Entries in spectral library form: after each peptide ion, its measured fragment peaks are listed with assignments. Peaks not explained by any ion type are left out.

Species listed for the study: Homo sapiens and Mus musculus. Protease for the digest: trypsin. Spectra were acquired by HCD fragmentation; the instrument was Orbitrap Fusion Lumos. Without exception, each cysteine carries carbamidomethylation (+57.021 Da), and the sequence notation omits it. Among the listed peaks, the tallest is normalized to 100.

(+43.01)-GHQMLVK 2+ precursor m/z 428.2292
(497.193,100) [b4+],
(147.113,64) [y1+],
(366.152,59) [b3+],
(610.276,57) [b5+],
(378.215,33) [y6++],
(238.093,27) [b2+],
(246.181,25) [y2+],
(618.364,25) [y5+],
(419.715,14) [p-NH3++],
(490.305,13) [y4+],
(373.191,13) [int. QML],
(601.338,12) [y5-NH3+],
(210.099,11) [a2+],
(510.249,11) [int. HQML],
(593.250,11) [b5-NH3+],
(480.166,10) [b4-NH3+],
(582.283,9) [a5+],
(709.345,7) [b6+],
(260.107,7) [int. QM],
(469.199,7) [a4+],
(359.266,7) [y3+],
(349.126,6) [b3-NH3+],
(266.124,5) [int. HQ],
(397.165,4) [int. HQM],
(228.171,4) [y2-H2O+],
(338.156,4) [a3+],
(592.267,3) [b5-H2O+]
Assignment confidence: 90%

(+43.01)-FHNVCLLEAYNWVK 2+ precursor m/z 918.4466
(1295.642,100) [y10+],
(1508.754,82) [y12+],
(159.091,80) [immonium W],
(442.183,62) [b3+],
(328.141,51) [b2+],
(823.410,44) [y13++],
(909.447,40) [y7+],
(1022.529,31) [y8+],
(1394.713,31) [y11+],
(147.113,29) [y1+],
(814.374,28) [b6+],
(246.181,28) [y2+],
(709.367,27) [y5+],
(541.252,27) [b4+],
(1128.531,27) [b9+ iso1],
(546.304,26) [y4+],
(1127.526,25) [b9+],
(252.109,24) [int. HN],
(701.281,24) [b5+],
(1135.609,24) [y9+],
(1056.491,23) [b8+],
(780.404,23) [y6+],
(1404.632,19) [b11+],
(432.261,19) [y3+],
(446.225,17) [y7-H2O++],
(927.452,16) [b7+],
(1110.503,16) [b9-NH3+]
Assignment confidence: 85%